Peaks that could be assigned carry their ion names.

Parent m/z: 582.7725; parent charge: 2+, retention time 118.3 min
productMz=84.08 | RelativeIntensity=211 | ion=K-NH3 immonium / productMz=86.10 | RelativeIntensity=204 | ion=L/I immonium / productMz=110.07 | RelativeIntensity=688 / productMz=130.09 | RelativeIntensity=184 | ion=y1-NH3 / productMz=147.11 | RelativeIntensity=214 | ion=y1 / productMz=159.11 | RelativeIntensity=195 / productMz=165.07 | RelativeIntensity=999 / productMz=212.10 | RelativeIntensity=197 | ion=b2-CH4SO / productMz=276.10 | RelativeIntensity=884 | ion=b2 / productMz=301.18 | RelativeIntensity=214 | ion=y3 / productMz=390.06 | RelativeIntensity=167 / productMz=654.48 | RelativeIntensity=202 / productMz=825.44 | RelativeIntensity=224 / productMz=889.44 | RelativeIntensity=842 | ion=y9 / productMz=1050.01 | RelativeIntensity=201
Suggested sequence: M[Oxidation]QPGSSIM[Oxidation]PGK (prob. 85%)
Mass error: -0.9 ppm
Intensity explained: 52%
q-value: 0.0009
Species: Helicobacter pylori
Precursor neutral mass: 1163.530 Da
Stretches of unproven order: M1-Q2, P3-M8, P9-G10

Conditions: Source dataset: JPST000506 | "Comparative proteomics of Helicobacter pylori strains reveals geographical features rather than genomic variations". Experimental condition: organism: Helicobacter pylori. The sample was digested using trypsin.